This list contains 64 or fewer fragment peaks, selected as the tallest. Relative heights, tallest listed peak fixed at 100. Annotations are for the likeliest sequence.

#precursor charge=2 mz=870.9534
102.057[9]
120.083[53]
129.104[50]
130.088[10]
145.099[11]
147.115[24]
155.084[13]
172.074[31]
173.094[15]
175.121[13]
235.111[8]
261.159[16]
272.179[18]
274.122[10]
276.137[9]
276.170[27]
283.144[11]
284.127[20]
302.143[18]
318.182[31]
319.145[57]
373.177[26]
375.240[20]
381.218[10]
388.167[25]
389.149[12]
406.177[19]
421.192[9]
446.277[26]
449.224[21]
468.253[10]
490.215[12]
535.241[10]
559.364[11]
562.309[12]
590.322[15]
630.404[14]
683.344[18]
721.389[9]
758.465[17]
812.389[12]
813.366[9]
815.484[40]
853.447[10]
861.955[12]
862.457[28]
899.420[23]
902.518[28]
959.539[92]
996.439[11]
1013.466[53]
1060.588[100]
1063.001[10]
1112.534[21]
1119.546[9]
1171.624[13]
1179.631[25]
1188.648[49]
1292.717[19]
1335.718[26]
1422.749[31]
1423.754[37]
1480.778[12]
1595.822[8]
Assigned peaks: imm F 120.083, b2 172.074, y1 175.121, internal-FS 235.111, internal-FQ 276.137, y2 276.170, b3 319.145, y3 375.240, b4-H2O 388.167, b4-NH3 389.149, b4 406.177, y4 446.277, b5-H2O 535.241, y5 559.364, y6 630.404, y8 758.465, y9 815.484, y10 902.518, y11 959.539, y12 1060.588, y13-NH3 1171.624, y13 1188.648, y14 1335.718, y15 1422.749, y15 13C 1423.754
Candidates: {"NGFSFQTGSGGAALAVTR": 0.90}
Mods: none
Molecular formula: C75H117N23O25
Mass error: +19.0 ppm
Explained intensity: 54%
Stretches of unproven order: N1-G2, G11-A12
Further peaks fit a co-eluting peptide: ATEALSDGFKYDSLVNSESNTSFK/3 at m/z 870.75, with y1 147.115, b2 173.094, b4 373.177, y3 381.218, y6 683.344, y7 812.389, y8 899.420, y9 1013.466, y10 1112.534

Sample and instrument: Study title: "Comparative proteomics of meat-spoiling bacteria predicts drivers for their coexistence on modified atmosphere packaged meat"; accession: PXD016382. Digestion enzyme: trypsin. Acquisition details: instrument Q Exactive HF-X, fragmentation HCD.